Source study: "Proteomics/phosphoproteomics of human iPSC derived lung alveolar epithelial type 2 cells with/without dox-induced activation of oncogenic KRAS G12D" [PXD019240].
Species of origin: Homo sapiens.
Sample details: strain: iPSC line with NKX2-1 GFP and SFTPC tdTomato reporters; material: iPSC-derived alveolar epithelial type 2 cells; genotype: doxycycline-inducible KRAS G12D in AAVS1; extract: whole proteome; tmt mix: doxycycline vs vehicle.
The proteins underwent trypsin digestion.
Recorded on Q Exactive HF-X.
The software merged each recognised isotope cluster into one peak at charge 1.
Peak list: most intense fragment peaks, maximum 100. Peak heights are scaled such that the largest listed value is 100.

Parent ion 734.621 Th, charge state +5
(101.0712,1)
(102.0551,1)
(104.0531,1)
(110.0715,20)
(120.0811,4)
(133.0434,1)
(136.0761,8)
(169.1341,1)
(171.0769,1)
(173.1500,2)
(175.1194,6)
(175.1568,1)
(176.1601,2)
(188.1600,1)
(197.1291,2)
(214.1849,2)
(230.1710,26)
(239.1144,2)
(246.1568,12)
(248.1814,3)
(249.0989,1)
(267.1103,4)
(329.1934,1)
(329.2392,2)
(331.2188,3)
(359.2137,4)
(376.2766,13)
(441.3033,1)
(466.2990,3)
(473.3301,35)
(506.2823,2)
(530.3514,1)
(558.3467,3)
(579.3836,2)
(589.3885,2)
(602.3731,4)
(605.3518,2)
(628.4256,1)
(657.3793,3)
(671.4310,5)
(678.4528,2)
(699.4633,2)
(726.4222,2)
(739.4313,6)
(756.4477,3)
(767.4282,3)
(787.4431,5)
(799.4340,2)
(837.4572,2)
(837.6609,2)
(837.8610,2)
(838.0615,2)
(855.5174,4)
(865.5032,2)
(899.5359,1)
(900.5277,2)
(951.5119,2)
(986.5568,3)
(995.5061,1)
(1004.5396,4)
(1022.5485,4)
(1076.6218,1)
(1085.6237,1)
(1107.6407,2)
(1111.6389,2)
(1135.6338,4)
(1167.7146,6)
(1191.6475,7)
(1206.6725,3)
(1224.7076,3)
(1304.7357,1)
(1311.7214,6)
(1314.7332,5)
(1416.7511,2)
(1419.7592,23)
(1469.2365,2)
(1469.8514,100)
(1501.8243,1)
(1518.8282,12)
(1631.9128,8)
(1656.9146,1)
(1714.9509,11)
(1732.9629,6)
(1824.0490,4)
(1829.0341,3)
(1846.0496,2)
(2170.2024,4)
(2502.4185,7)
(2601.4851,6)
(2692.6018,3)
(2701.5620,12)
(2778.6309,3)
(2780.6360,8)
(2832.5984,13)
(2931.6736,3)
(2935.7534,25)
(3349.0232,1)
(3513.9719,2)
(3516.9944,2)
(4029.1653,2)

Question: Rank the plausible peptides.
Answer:
- [TMT6plex]-ETQMK[TMT6plex]DLDVITIPSK[TMT6plex]DVVMVHEPK[TMT6plex]	very strong, 99%

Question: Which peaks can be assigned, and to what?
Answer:
101.0712: imm. Q
102.0551: imm. E
104.0531: imm. M
110.0715: imm. H
230.1710: tag ion
331.2188: a(1)
359.2137: b(1)
376.2766: y(1)
473.3301: y(2)
602.3731: y(3)
657.3793: int(PSK[TMT6plex]D)
671.4310: int(K[TMT6plex]DVV)
739.4313: y(4)
756.4477: int(PSK[TMT6plex]DV)
855.5174: int(PSK[TMT6plex]DVV)
1076.6218: b(5)
1191.6475: b(6)
1304.7357: b(7)
1419.7592: b(8)
1518.8282: b(9)
1631.9128: b(10)
1714.9509: b(11)-H2O
1732.9629: b(11)
1824.0490: y(12)
1829.0341: b(12)-NH3
1846.0496: b(12)
2502.4185: b(16)
2601.4851: b(17)

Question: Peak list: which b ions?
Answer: b1, b5, b6, b7, b8, b9, b10, b11, b12, b16 and b17.

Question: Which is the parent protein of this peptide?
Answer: Kinesin-like protein KIF2A (KIF2A, O00139), residues 237 to 260.